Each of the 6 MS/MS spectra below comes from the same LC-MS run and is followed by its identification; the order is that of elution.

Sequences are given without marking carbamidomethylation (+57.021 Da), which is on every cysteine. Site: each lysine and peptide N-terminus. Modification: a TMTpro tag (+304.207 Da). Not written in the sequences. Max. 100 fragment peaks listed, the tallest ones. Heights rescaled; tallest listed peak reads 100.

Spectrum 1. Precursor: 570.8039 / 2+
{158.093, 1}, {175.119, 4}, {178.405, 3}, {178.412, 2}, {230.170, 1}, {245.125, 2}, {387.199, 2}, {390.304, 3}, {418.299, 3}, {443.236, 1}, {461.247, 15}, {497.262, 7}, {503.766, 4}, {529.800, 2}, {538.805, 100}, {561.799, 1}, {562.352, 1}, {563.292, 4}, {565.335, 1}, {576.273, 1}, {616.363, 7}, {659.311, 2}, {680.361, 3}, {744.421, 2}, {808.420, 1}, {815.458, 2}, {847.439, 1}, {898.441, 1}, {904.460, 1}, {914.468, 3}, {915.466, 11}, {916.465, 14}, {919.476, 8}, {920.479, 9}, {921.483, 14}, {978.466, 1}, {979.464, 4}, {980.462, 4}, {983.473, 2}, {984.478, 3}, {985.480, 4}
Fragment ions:
- y1, 175.119
- y4, 461.247
- y5, 576.273
- b1, 418.299
- b2, 565.335
- b3, 680.361
- b4, 808.420
- y1-NH3, 158.093
- y2-NH3, 245.125
- y4-H2O, 443.236
- y6-CH4SO, 659.311
- b3-CH4SO, 616.363
- b4-CH4SO, 744.421
- b5-CH4SO, 815.458
- a1, 390.304
- precursor-CH4SO++, 538.805
- precursor-H2O++, 561.799
Top candidate: LM(ox)DQASR [strong]

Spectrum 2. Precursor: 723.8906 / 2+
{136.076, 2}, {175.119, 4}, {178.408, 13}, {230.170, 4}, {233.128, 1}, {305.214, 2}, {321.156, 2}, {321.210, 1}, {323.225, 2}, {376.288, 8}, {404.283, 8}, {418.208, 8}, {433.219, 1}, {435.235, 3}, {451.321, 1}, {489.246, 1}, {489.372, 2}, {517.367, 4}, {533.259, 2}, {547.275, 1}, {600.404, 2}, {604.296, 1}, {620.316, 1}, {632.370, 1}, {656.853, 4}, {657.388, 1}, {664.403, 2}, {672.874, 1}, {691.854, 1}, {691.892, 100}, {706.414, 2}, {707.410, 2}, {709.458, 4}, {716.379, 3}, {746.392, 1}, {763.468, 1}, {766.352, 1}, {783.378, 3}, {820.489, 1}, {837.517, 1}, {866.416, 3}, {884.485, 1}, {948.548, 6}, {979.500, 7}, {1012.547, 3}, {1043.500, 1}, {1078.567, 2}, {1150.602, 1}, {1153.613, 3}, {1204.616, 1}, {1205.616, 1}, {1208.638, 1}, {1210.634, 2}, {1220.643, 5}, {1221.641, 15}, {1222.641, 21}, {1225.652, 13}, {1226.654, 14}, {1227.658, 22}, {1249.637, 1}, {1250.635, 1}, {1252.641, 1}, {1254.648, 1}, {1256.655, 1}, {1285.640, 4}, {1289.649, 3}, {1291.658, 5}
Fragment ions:
- y1, 175.119
- y3, 435.235
- y5, 620.316
- y6, 783.378
- y8, 1043.500
- b1, 404.283
- b2, 517.367
- b3, 664.403
- b5, 884.485
- b6, 1012.547
- y2-NH3, 321.156
- y3-NH3, 418.208
- y6-NH3, 766.352
- y7-CH4SO, 866.416
- y8-CH4SO, 979.500
- b3-CH4SO, 600.404
- b4-CH4SO, 763.468
- b5-CH4SO, 820.489
- b6-CH4SO, 948.548
- b8-H2O, 1254.648
- a1, 376.288
- a2, 489.372
- precursor-CH4SO++, 691.892
- imm. Y, 136.076
- cleaved tag, 305.214
Top candidate: VLM(ox)YGQPYR [very strong]
Taxon: Homo sapiens

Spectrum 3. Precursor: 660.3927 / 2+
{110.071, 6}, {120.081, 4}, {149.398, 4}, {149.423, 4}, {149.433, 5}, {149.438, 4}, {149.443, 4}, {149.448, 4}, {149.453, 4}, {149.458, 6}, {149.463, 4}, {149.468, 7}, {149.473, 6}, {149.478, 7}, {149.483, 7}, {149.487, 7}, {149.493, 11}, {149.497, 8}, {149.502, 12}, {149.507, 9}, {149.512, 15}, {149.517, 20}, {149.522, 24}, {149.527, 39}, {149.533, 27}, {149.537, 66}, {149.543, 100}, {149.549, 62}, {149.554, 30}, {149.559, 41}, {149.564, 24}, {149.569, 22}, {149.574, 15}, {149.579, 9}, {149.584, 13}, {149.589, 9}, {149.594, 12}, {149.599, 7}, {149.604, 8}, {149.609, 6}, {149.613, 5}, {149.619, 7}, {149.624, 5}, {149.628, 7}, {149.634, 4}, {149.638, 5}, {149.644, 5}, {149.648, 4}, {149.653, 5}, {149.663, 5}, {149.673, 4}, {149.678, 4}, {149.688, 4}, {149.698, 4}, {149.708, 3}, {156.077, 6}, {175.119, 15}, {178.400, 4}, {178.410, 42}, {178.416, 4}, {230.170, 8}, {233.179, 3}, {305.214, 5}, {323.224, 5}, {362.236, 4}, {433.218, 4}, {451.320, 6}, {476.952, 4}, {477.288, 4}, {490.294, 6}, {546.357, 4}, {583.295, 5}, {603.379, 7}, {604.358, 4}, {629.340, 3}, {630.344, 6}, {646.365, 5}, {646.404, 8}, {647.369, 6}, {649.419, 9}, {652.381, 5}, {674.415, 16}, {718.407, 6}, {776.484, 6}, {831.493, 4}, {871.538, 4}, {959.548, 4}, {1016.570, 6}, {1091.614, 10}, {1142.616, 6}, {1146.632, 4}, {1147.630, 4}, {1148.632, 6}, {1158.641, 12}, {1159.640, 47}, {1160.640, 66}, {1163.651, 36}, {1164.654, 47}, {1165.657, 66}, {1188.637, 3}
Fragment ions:
- y1, 175.119
- y5, 646.365
- b1, 362.236
- b2, 490.294
- b3, 603.379
- b4, 674.415
- y3-NH3, 433.218
- y5-NH3, 629.340
- imm. F, 120.081
- cleaved tag, 305.214
Top candidate: GQLAPVFQR [strong]
Taxon: Homo sapiens

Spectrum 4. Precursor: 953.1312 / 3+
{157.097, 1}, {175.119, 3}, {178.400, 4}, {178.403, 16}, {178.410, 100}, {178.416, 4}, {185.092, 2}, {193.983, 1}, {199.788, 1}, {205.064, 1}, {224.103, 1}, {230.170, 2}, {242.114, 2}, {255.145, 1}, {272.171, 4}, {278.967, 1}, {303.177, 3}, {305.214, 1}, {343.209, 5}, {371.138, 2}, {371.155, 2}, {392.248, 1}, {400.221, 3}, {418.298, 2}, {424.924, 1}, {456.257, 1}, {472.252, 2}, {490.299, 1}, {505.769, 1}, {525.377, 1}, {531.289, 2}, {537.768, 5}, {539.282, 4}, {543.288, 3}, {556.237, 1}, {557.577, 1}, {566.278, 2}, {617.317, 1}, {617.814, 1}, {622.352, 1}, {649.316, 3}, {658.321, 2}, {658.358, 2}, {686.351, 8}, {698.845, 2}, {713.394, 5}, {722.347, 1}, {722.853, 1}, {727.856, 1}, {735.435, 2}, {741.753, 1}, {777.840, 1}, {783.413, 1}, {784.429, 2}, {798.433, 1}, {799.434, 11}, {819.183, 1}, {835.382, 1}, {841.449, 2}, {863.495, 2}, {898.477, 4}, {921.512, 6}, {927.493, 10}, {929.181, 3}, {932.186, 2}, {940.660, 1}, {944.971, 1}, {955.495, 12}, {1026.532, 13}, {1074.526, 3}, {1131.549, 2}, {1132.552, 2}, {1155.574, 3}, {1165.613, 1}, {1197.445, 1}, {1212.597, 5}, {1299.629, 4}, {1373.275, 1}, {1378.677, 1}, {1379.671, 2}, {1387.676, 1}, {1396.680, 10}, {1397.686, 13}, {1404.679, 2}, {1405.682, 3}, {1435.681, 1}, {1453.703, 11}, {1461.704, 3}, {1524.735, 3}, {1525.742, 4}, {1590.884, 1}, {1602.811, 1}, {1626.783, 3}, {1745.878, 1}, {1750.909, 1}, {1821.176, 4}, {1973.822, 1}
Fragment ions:
- y1, 175.119
- y2, 272.171
- y3, 343.209
- y4, 472.252
- y5, 543.288
- y7, 713.394
- y8, 784.429
- y9, 841.449
- y10, 898.477
- y11, 955.495
- y12, 1026.532
- y13, 1155.574
- y14, 1212.597
- y15, 1299.629
- y16, 1396.680
- y16++, 698.845
- y17, 1453.703
- y18, 1524.735
- b1, 392.248
- b2, 539.282
- b3, 686.351
- b4, 799.434
- b5, 927.493
- b6, 1074.526
- b7, 1131.549
- b10, 1404.679
- b11, 1461.704
- y2-NH3, 255.145
- y16-H2O, 1378.677
- y17-H2O, 1435.681
- b3-CH4SO, 622.352
- b4-CH4SO, 735.435
- b5-CH4SO, 863.495
- a3, 658.358
- internal-GPS-H2O, 224.103
- internal-GPS, 242.114
- internal-PSGE, 371.155
- cleaved tag, 305.214
- b7 isotope, 1132.552
- y16-H2O isotope, 1379.671
- y16 isotope, 1397.686
- b10 isotope, 1405.682
- y18 isotope, 1525.742
Top candidate: SM(ox)FLQM(ox)GTTAGPSGEAGGGAGLAEAPR [very strong]
Taxon: Homo sapiens

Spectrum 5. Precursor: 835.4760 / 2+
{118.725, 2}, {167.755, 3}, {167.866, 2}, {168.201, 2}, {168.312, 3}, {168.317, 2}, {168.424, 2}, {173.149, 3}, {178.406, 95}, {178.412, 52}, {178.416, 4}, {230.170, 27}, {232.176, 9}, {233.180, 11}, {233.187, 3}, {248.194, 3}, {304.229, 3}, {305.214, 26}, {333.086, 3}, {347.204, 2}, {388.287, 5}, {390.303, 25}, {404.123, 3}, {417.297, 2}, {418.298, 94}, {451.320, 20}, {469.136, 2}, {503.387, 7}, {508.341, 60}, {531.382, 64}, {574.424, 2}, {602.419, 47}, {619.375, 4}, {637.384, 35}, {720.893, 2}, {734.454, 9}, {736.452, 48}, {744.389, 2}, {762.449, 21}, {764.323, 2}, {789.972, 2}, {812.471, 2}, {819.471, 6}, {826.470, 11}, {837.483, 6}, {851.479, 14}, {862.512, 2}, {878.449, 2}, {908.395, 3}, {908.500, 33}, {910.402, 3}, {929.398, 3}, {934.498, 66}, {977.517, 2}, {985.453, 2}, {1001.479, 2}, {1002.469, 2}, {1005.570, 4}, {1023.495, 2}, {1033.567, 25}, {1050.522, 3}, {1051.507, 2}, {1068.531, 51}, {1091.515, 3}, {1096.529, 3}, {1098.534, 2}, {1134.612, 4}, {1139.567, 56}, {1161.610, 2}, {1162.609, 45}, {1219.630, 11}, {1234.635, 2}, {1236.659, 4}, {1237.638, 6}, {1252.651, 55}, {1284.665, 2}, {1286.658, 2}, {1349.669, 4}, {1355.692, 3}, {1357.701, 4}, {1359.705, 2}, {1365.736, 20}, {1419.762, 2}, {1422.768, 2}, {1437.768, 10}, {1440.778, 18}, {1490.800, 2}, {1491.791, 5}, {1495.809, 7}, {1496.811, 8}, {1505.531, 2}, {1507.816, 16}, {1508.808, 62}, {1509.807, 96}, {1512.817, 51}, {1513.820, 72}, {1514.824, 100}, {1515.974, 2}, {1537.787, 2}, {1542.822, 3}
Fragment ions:
- y1, 451.320
- y2, 508.341
- y3, 637.384
- y4, 736.452
- y5, 851.479
- y6, 908.500
- y7, 1068.531
- y8, 1139.567
- y9, 1252.651
- b1, 418.298
- b2, 531.382
- b3, 602.419
- b4, 762.449
- b5, 819.471
- b6, 934.498
- b7, 1033.567
- b8, 1162.609
- b9, 1219.630
- y3-H2O, 619.375
- y7-H2O, 1050.522
- y7-NH3, 1051.507
- y9-H2O, 1234.635
- a1, 390.303
- a2, 503.387
- a3, 574.424
- a4, 734.454
- a7, 1005.570
- a8, 1134.612
- precursor-H2O++, 826.470
- internal-CGD, 333.086
- internal-ACGD, 404.123
- cleaved tag, 305.214
Top candidate: LLACGDVEGK [very strong]
Taxon: Homo sapiens

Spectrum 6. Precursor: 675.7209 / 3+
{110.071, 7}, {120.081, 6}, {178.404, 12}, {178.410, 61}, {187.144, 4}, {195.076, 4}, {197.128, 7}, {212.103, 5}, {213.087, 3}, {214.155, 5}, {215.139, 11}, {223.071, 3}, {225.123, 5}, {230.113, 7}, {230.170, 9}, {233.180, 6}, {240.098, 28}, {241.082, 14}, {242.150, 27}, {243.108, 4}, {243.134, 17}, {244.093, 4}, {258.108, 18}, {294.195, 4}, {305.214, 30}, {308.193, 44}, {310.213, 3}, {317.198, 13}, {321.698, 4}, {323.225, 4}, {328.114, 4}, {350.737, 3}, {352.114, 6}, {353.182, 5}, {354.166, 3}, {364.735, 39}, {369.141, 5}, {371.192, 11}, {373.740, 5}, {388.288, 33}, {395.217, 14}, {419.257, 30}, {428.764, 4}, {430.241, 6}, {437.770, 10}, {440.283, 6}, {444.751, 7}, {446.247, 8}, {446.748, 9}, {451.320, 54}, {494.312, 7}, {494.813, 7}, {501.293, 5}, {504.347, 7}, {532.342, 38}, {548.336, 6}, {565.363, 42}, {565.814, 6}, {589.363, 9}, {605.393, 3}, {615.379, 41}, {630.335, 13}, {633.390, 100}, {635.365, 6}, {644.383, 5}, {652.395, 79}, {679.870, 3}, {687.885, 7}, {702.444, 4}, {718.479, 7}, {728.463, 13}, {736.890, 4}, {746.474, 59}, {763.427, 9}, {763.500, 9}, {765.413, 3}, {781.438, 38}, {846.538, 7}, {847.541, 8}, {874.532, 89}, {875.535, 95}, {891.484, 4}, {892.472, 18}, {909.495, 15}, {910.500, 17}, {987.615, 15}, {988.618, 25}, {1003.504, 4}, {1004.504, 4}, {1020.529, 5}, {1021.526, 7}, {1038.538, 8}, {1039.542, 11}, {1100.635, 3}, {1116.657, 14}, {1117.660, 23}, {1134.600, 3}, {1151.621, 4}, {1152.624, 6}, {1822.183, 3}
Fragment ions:
- y1, 451.320
- y2, 565.363
- y3, 652.395
- y4, 781.438
- y5, 909.495
- y6, 1038.538
- y7, 1151.621
- b1, 419.257
- b2, 532.342
- b3, 633.390
- b4, 746.474
- b5, 874.532
- b6, 987.615
- b7, 1116.657
- y2-NH3, 548.336
- y3-NH3, 635.365
- y4-H2O, 763.427
- y5-H2O, 891.484
- y5-NH3, 892.472
- y5-H2O++, 446.247
- y6-H2O, 1020.529
- y7-NH3, 1134.600
- y9-H2O++, 687.885
- b3-H2O, 615.379
- b4-H2O, 728.463
- a2, 504.347
- a3, 605.393
- a4, 718.479
- a5, 846.538
- internal-LT-CO, 187.144
- internal-LT-H2O, 197.128
- internal-LQ-CO, 214.155
- internal-LT, 215.139
- internal-LE-H2O, 225.123
- internal-EQ-CO, 230.113
- internal-EQ-H2O, 240.098
- internal-LQ, 242.150
- internal-LE, 243.134
- internal-EQ, 258.108
- internal-QLE-H2O, 353.182
- internal-QLE, 371.192
- cleaved tag, 305.214
- b5 isotope, 875.535
- y5 isotope, 910.500
Top candidate: NLTLQLEQESNK [very strong]
Taxon: Homo sapiens

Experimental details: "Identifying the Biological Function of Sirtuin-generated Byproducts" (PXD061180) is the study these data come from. Material from Homo sapiens was analysed. Conditions of this sample: strain: HCT116; material: cell lysate; extract: soluble fraction after 48-58 °C heat gradient; multiplexed treatments: water control, O-acetyl-ADP-ribose, ADP-ribose, nicotinamide, NAD, AMP (1 mM each). The peptides come from proteins digested with trypsin. The spectra come from Orbitrap Fusion Lumos, and fragmentation was by HCD.